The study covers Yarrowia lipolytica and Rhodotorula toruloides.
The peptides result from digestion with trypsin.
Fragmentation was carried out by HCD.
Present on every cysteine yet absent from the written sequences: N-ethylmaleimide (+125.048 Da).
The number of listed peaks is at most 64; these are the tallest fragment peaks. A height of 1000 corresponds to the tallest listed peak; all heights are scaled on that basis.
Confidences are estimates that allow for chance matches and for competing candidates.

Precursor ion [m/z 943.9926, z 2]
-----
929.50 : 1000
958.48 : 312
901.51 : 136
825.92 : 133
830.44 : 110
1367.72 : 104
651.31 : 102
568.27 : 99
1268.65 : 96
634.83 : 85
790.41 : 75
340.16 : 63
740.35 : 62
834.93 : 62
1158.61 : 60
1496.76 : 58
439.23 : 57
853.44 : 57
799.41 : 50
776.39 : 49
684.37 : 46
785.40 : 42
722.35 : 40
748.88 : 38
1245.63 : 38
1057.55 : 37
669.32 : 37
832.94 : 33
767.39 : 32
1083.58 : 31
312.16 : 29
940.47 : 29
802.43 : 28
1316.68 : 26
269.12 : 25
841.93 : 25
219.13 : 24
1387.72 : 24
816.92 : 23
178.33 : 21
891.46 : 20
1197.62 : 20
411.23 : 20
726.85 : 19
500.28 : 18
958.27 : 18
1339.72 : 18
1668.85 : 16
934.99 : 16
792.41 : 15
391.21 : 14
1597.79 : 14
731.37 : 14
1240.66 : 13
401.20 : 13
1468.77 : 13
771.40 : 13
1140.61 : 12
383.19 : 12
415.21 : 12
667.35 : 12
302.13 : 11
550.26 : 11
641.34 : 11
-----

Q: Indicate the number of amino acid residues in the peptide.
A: A total of 20 residues.

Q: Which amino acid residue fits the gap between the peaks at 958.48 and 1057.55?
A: Here the gap is 99.07, a match for valine (V) with its residue mass of 99.07.

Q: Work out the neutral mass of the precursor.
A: Using (m/z − 1.00728) × 2, the mass is 1885.971 Da.

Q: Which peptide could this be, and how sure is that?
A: RTLESGSVVPGGGAVETALS
Estimated probability: 0.99

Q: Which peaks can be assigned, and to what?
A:
b_9: 929.50
y_11: 958.48
a_9: 901.51
b_18-H2O^2: 825.92
b_8: 830.44
b_15: 1367.72
b_14: 1268.65
b_14^2: 634.83
b_17-H2O^2: 790.41
internal-PGGGA: 340.16
b_18^2: 834.93
b_16: 1496.76
internal-PGGGAV: 439.23
b_17^2: 799.41
b_15^2: 684.37
b_16^2: 748.88
y_12: 1057.55
b_11: 1083.58
y_11-H2O: 940.47
a_8: 802.43
internal-PGGG: 269.12
y_2: 219.13
y_16: 1387.72
b_19^2: 891.46
b_13: 1197.62
b_4: 500.28
a_15: 1339.72
b_18: 1668.85
precursor-H2O^2: 934.99
y_4: 391.21
b_17: 1597.79
b_7: 731.37
a_14: 1240.66
internal-AVET: 401.20
a_16: 1468.77
b_12: 1140.61
internal-ETAL: 415.21
internal-ETA: 302.13

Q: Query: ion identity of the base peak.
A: The peak at m/z 929.50 comes from b_9, that is, the first 9 residues (RTLESGSVV), charge 1+.

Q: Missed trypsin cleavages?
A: 1, on the C-terminal side of R1.

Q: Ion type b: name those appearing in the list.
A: b4, b7, b8, b9, b11, b12, b13, b14, b15, b16, b17, b18 and b19.

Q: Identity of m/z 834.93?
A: m/z 834.93 = b_18^2; the first 18 residues (RTLESGSVVPGGGAVETA), charge 2+.